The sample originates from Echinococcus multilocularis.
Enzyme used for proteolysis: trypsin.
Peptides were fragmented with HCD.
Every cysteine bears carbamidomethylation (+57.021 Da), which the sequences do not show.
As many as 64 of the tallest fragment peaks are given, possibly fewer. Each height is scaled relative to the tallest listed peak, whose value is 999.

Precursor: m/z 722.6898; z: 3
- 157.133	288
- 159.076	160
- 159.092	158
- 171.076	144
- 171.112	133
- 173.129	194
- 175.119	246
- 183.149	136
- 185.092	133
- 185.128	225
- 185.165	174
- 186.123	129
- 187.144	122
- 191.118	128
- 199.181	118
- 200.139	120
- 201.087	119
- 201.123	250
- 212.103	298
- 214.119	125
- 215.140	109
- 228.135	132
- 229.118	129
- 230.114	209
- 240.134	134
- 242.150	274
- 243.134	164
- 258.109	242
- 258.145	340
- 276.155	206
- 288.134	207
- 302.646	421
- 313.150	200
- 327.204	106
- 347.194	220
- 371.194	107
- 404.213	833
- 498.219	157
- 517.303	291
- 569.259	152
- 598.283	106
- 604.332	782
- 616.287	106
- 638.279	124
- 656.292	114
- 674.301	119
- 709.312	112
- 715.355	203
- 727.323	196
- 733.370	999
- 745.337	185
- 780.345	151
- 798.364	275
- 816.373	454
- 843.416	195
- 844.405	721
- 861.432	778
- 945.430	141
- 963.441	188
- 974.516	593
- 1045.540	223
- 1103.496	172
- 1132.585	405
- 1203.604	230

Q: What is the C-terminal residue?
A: Lysine, K.

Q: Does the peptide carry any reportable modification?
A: The answer is no.

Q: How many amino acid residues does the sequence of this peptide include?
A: 22 amino acid residues.

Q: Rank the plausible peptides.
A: AASTGDLEAFASALQESLGAEK
Confidence in the match: 99%

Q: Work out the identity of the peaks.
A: {"157.13": "internal AL-CO", "159.08": "internal AS", "171.11": "internal LG", "173.13": "internal SL-CO", "185.13": "internal AL", "201.09": "internal EA", "201.12": "internal SL", "212.10": "b3-H2O", "215.14": "internal LE-CO", "229.12": "internal DL", "230.11": "b3", "242.15": "internal LQ", "243.13": "internal LE", "258.11": "internal QE", "258.15": "y2-H2O", "276.16": "y2", "313.15": "b4-H2O", "347.19": "y3", "371.19": "internal LQE", "404.21": "y4", "517.30": "y5", "598.28": "b7-H2O", "604.33": "y6", "616.29": "b7", "715.36": "y7-H2O", "727.32": "b8-H2O", "733.37": "y7", "745.34": "b8", "798.36": "b9-H2O", "816.37": "b9", "843.42": "y8-H2O", "844.41": "y8-NH3", "861.43": "y8", "945.43": "b10-H2O", "963.44": "b10", "974.52": "y9", "1103.50": "b12-H2O", "1132.59": "y11"}